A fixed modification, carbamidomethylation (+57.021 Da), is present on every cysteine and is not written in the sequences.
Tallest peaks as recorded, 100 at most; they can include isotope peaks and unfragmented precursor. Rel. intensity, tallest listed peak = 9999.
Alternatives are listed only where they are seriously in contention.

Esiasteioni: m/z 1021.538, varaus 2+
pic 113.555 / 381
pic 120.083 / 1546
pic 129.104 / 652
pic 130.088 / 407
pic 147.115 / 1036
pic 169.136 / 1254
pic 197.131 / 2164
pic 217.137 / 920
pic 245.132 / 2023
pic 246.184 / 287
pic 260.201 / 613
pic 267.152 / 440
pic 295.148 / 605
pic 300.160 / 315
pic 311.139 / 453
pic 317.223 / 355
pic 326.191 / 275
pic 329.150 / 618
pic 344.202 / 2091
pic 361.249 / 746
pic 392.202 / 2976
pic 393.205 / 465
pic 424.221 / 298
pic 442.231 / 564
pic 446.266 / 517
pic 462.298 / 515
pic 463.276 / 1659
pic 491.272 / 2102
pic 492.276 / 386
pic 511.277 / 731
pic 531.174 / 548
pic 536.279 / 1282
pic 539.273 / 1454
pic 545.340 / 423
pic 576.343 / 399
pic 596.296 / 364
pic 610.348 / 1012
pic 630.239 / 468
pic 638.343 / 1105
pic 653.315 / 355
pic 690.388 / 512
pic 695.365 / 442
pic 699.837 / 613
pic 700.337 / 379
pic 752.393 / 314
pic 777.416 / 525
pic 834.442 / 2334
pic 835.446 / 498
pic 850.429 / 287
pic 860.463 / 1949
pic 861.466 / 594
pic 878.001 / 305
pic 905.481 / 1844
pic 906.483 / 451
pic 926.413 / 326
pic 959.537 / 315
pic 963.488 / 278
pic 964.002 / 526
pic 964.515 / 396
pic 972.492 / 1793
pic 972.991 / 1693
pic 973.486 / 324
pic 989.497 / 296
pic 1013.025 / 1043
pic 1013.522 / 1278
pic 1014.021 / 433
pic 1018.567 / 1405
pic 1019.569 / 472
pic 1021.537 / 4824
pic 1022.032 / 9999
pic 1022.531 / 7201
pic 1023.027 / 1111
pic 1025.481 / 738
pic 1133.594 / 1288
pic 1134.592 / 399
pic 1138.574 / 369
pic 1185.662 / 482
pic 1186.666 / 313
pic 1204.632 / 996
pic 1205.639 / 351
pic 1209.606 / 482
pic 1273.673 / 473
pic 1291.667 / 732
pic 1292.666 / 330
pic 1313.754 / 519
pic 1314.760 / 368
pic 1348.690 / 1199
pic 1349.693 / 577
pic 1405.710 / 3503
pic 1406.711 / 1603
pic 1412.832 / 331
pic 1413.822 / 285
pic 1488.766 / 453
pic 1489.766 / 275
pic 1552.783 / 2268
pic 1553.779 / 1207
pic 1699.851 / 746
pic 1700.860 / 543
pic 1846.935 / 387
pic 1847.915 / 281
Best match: DGDNEVVKNDIQAVVEAVK, 0.90
Modifications: none | Molecular formula: C86H144N24O33 | Monoisotopic mass: 2041.0328 Da | Bond coverage: 11 of 18 | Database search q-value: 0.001 | Protein's organism: Brochothrix thermosphacta
Marked peaks:
* 147.12 = y(1)
* 246.18 = y(2)
* 317.22 = y(3)
* 446.27 = y(4)
* 545.34 = y(5)
* 1185.66 = y(11)
* 1313.75 = y(12)
* 1412.83 = y(13)
* 878.00 = y(16)²⁺
* 531.17 = b(5)
* 630.24 = b(6)
* 699.84 = b(13)²⁺
* 129.10 = y(1)-H2O
* 130.09 = y(1)-NH3
* 1013.03 = precursor-NH3²⁺
* 1021.54 = precursor²⁺
* 700.34 = b(13)²⁺ M+1
* 1013.52 = precursor-NH3²⁺ M+1
* 1014.02 = precursor-NH3²⁺ M+2
* 1022.03 = precursor²⁺ M+1
* 1022.53 = precursor²⁺ M+2
* 1023.03 = precursor²⁺ M+3
* 1186.67 = y(11) M+1
* 1314.76 = y(12) M+1

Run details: The sample: material: bacterial cells; medium: meat simulation medium; time: exponential growth phase. The peptides result from digestion with trypsin. MS/MS on Q Exactive HF-X, fragmentation by HCD.